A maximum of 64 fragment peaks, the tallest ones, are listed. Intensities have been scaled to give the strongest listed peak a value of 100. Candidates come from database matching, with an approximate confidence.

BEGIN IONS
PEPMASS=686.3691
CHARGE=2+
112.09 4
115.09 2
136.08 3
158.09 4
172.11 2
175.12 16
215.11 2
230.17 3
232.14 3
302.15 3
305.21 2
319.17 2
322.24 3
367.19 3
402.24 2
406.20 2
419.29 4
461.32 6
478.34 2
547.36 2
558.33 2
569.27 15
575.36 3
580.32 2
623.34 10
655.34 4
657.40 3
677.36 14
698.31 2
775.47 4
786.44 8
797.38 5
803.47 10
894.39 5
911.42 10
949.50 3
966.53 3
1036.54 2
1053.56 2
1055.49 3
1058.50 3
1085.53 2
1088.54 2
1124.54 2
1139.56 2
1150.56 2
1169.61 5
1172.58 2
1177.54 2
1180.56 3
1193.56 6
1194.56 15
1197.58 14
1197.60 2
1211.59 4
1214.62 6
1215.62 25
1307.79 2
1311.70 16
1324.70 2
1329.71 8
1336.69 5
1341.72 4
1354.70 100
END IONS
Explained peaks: [(175.12, "y1"), (232.14, "y2"), (319.17, "y3"), (406.20, "y4"), (569.27, "y5"), (698.31, "y6"), (797.38, "y7"), (911.42, "y8"), (461.32, "b1"), (575.36, "b2"), (803.47, "b4"), (402.24, "b4^2"), (966.53, "b5"), (1053.56, "b6"), (158.09, "y1-NH3"), (215.11, "y2-NH3"), (302.15, "y3-NH3"), (894.39, "y8-NH3"), (558.33, "b2-NH3"), (657.40, "b3-NH3"), (786.44, "b4-NH3"), (949.50, "b5-NH3"), (1036.54, "b6-NH3"), (547.36, "a2"), (775.47, "a4"), (677.36, "prec-H2O^2"), (112.09, "imm. R-NH3"), (136.08, "imm. Y"), (305.21, "cleaved tag")]
Candidate: (+304.21)-RNVEYSSGR, very high, 99%
Modifications: a TMTpro tag on the N-terminus; Monoisotopic mass: 1370.7227 Da; Explained intensity: 34%; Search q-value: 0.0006; Protein match: C->U-editing enzyme APOBEC-2 (Apobec2, Q9WV35); Position in protein: 57-65; Taxon: Mus musculus; Observed mass: 1370.724 Da; Residues whose order the peaks leave open: none

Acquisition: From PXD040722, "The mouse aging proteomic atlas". Species sampled: Mus musculus. Recorded for this sample: strain: C57BL/6J; genotype: wild type; mixed in run: ages 6, 15, 24 and 30 months. The peptides result from digestion with trypsin. Spectrometer: Orbitrap Fusion Lumos.